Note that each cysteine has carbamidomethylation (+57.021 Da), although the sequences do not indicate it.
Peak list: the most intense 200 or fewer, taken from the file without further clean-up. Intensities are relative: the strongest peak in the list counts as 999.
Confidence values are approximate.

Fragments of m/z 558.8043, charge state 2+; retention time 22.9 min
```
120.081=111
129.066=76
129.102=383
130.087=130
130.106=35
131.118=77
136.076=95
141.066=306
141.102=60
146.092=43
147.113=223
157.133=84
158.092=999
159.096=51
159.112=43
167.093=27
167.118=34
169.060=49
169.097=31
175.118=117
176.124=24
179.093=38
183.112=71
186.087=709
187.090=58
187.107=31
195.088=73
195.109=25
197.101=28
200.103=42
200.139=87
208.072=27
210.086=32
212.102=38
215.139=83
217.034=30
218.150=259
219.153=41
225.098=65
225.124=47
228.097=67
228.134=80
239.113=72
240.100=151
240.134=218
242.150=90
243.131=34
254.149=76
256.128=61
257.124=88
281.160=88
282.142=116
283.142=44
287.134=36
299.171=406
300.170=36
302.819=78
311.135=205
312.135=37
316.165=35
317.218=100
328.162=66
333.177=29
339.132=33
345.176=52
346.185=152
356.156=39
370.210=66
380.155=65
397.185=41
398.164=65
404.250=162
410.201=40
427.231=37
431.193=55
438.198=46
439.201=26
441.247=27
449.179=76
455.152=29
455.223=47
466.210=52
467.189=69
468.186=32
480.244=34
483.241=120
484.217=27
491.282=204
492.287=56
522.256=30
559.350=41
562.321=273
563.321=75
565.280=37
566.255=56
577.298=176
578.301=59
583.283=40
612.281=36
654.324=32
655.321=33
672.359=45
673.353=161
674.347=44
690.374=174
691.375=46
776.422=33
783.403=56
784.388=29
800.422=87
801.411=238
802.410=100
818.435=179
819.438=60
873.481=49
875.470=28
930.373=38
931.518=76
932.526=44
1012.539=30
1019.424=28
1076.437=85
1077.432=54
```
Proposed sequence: NAIQQASSVAK, confident, 99%
Modifications: none
Molecular formula: C46H81N15O17
Calculated mass: 1115.5935 Da
Precursor mass error: +0.5 ppm
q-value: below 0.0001
Precursor neutral mass: 1115.594 Da
Annotated peaks:
147.113: y1
218.150: y2
317.218: y3
404.250: y4
491.282: y5
562.321: y6
690.374: y7
818.435: y8
931.518: y9
186.087: b2
299.171: b3
427.231: b4
129.102: y1-H2O
130.087: y1-NH3
200.139: y2-H2O
673.353: y7-NH3
800.422: y8-H2O
801.411: y8-NH3
169.060: b2-NH3
281.160: b3-H2O
282.142: b3-NH3
410.201: b4-NH3
158.092: a2
159.112: int. SV-CO
169.097: int. SV-H2O
187.107: int. SV
200.103: int. QA
242.150: int. IQ
257.124: int. QQ
287.134: int. QAS
328.162: int. QQA
345.176: int. ASSV
370.210: int. IQQ
441.247: int. AIQQ
130.106: y1-H2O isotope
159.096: a2 isotope
187.090: b2 isotope
219.153: y2 isotope
492.287: y5 isotope
563.321: y6 isotope
691.375: y7 isotope
802.410: y8-NH3 isotope
819.438: y8 isotope
932.526: y9 isotope
Likely also present: LNFSHGDYEEHGNR (3+, m/z 558.91): y1 175.118, b2 228.134, y3 346.185, y4 483.241, y5 612.281, y9 1076.437

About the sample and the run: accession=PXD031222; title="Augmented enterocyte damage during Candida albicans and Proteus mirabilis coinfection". Species in the dataset: Candida albicans and Proteus mirabilis HI4320. Experimental condition: strain: HI4320; medium: KBM cell culture medium; treatment: none (unconditioned medium); time: 5 h. Protein cleavage by trypsin. Instrument: Q Exactive HF.